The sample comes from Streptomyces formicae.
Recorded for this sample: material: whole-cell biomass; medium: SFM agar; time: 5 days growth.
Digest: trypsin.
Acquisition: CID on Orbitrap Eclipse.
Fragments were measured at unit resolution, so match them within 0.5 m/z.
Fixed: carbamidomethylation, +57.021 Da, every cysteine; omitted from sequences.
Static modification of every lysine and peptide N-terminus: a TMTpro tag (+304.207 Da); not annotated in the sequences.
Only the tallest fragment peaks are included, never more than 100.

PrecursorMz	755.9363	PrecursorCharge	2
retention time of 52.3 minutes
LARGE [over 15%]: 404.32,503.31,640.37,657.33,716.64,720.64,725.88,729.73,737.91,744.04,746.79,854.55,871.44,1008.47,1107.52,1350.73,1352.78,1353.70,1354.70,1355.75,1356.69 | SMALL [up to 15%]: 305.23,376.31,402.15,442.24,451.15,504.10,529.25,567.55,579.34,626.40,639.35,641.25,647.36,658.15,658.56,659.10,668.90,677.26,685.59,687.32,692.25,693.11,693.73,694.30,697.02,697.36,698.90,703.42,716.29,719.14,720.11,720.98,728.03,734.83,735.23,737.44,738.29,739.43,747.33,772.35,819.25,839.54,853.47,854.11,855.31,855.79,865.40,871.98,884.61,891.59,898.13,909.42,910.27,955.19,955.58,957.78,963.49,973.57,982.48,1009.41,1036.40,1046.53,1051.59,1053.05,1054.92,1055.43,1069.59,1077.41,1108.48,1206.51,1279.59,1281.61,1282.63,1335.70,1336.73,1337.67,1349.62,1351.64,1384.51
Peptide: VVHVDQSPIGR
Confidence: confident
Modifications: only the fixed ones
Molecular formula: C60[13C]7H112N18[15N]2O19
Error: -0.5 ppm
Intensity explained: 48%
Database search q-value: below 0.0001
Taxon: Streptomyces formicae
Assigned peaks:
m/z 376.31: a1
m/z 404.32: b1
m/z 442.24: y4
m/z 503.31: b2
m/z 529.25: y5
m/z 639.35: y6-H2O
m/z 640.37: b3
m/z 641.25: b3 iso1
m/z 657.33: y6
m/z 658.15: y6 iso1
m/z 739.43: b4
m/z 746.79: p-H2O 2+
m/z 772.35: y7
m/z 853.47: y8-H2O
m/z 854.55: b5
m/z 871.44: y8
m/z 982.48: b6
m/z 1008.47: y9
m/z 1009.41: y9 iso1
m/z 1051.59: b7-H2O
m/z 1069.59: b7
m/z 1107.52: y10
m/z 1108.48: y10 iso1
m/z 1279.59: b9
m/z 1336.73: b10
m/z 1337.67: b10 iso1